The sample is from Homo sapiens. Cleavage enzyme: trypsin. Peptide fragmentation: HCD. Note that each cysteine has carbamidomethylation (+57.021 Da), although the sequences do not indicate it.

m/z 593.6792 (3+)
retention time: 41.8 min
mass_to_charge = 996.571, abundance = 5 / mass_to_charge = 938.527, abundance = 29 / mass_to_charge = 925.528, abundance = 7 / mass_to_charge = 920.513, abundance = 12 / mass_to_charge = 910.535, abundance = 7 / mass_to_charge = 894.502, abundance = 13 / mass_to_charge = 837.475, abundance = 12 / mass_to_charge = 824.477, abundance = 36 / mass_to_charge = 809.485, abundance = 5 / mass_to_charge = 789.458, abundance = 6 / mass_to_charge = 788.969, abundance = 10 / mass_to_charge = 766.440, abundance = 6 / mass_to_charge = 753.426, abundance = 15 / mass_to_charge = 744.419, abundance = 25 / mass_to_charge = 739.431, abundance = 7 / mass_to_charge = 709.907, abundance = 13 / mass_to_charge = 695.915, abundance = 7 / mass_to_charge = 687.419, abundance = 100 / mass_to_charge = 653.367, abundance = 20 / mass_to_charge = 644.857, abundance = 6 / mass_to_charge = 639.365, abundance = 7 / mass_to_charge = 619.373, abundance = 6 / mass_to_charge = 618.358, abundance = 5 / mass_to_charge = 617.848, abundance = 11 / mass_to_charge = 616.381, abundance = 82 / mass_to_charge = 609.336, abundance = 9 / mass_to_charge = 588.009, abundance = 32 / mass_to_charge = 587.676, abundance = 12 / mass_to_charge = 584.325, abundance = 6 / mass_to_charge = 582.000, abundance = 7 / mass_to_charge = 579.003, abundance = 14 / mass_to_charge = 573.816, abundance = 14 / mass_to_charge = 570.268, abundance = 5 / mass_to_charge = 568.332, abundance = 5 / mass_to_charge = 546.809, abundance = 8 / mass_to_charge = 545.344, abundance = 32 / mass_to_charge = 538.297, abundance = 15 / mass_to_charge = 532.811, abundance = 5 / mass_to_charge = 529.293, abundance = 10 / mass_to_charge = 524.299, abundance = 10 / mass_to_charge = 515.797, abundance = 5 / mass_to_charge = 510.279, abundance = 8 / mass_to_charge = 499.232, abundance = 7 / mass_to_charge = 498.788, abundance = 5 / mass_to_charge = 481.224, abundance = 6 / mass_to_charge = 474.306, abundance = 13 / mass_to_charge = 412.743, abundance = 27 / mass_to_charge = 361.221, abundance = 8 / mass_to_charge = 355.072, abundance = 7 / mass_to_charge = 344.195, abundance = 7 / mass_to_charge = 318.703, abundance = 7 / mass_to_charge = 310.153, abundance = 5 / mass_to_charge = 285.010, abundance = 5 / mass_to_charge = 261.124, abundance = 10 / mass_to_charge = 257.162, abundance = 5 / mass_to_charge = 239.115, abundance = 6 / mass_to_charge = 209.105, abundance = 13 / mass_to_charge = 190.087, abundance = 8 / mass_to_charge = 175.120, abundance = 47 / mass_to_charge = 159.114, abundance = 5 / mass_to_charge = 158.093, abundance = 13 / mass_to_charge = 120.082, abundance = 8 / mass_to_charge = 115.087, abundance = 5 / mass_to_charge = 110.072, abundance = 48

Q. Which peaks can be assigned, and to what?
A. 175.120 -> y1 +R, 361.221 -> y3 +SV, 474.306 -> y4 +L, 545.344 -> y5 +A, 616.381 -> y6 +A, 687.419 -> y7 +A, 824.477 -> y8 +H, 412.743 -> y8++, 925.528 -> y9 +T, 996.571 -> y10 +A, 498.788 -> y10++, 318.703 -> b5++, 546.809 -> b9++, 617.848 -> b11++ +AA, 653.367 -> b12++ +A, 709.907 -> b13++ +L, 753.426 -> b14++ +S, 158.093 -> y1-NH3, 257.162 -> y2-NH3, 344.195 -> y3-NH3, 619.373 -> b5-NH3, 766.440 -> b6-NH3, 837.475 -> b7-NH3, 938.527 -> b8-NH3, 538.297 -> b9-NH3++, 573.816 -> b10-NH3++, 609.336 -> b11-NH3++, 644.857 -> b12-NH3++, 744.419 -> b14-H2O++, 587.676 -> parent-H2O+++, 588.009 -> parent-NH3+++, 209.105 -> int HA, 239.115 -> int TH, 310.153 -> int ATH, 110.072 -> immonium H, 120.082 -> immonium F

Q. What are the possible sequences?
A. (-17.03)-QLRVRFATHAAALSVR, probability 99%

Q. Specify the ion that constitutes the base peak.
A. The peak at m/z 687.419 is the ion y7, which here means the last 7 residues (AAALSVR), charge 1+.

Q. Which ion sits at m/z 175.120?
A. m/z 175.120 is y1: the last residue (R), charge 1+.

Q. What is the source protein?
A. Splicing factor, proline- and glutamine-rich (SFPQ, P23246), residues 361 to 376.

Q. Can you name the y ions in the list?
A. y1, y3, y4, y5, y6, y7, y8, y9 and y10.